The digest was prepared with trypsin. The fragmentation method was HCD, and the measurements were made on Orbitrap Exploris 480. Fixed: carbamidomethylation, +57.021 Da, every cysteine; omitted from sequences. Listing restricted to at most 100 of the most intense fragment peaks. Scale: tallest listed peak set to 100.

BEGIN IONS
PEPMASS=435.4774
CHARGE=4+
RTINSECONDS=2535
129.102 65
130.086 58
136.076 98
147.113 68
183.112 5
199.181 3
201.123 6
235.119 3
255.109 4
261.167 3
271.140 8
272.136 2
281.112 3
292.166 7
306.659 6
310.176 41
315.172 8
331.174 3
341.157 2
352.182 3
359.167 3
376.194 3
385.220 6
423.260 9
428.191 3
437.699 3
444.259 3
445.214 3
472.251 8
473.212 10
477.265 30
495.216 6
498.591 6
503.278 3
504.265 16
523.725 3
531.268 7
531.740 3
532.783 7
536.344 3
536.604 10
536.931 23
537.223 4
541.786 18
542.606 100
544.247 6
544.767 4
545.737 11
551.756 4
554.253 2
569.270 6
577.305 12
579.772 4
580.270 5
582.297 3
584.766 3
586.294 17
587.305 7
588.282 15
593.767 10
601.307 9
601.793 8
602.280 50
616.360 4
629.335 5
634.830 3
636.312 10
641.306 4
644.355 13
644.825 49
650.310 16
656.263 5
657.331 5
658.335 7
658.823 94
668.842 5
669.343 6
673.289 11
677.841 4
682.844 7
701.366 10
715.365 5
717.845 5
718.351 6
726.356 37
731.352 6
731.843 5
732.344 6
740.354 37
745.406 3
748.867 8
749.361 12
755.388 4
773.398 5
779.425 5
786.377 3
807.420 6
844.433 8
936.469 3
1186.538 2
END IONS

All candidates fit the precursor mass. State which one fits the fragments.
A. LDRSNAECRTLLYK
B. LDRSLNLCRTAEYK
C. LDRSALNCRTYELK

Option: A; peptide: LDRSNAECRTLLYK. Number of matched b and y ions: 19 for A, 8 for B and 7 for C.

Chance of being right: 99%
Ion assignments: y1-H2O (129.102), y1-NH3 (130.086), imm Y (136.076), y1 (147.113), a2 (201.123), int DR (272.136), y2-H2O (292.166), y2 (310.176), int DRS-H2O (341.157), int DRS (359.167), b3 (385.220), y3 (423.260), a4 (444.259), b4 (472.251), int DRSN (473.212), y7++ (477.265), y12+++ (504.265), int CRTL (531.268), y8-H2O++ (532.783), y4 (536.344), y8++ (541.786), y13+++ (542.606), b9++ (551.756), b5-NH3 (569.270), y9++ (577.305), b5 (586.294), b10-NH3++ (593.767), b10++ (602.280), a6 (629.335), b11-NH3++ (650.310), b6 (657.331), b11++ (658.823), y11-H2O++ (668.842), y11-H2O++ isotope (669.343), y11++ (677.841), b12++ (715.365), b7 (786.377)